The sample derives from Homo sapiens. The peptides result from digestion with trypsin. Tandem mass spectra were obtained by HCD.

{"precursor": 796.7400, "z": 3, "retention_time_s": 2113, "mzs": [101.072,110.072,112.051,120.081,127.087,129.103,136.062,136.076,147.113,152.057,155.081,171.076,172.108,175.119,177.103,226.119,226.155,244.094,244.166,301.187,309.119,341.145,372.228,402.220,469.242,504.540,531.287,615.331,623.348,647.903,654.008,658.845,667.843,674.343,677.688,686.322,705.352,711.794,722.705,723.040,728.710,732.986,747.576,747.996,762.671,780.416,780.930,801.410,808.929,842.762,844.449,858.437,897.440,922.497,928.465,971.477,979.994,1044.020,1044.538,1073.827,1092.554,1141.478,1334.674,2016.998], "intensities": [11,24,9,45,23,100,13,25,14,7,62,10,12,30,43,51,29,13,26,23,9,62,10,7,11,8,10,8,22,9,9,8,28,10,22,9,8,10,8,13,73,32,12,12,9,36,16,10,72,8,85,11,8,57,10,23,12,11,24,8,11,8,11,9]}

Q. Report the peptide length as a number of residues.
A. 27 residues in total.

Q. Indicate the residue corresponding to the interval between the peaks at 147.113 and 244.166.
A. The gap comes to 97.053. The residue that fits is proline (P), residue mass 97.053.

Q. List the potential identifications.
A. {"GFPGADGVAGPKGPAGERGSPGPAGPK": "99%"}

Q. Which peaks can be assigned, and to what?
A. 120.081 is F immonium; 129.103 is y1-H2O; 147.113 is y1; 177.103 is a2; 226.119 is int. PGA; 226.155 is y2-H2O; 244.094 is int. GAD; 244.166 is y2; 301.187 is y3; 341.145 is int. PGAD; 372.228 is y4; 623.348 is y7; 658.845 is y15-H2O²⁺; 667.843 is y15²⁺; 728.710 is y25³⁺; 780.416 is y17²⁺; 808.929 is y18²⁺; 844.449 is y19²⁺; 922.497 is y21²⁺; 971.477 is y22-NH3²⁺; 979.994 is y22²⁺; 1044.020 is y24²⁺; 1092.554 is y25²⁺; 1334.674 is y15; 2016.998 is b23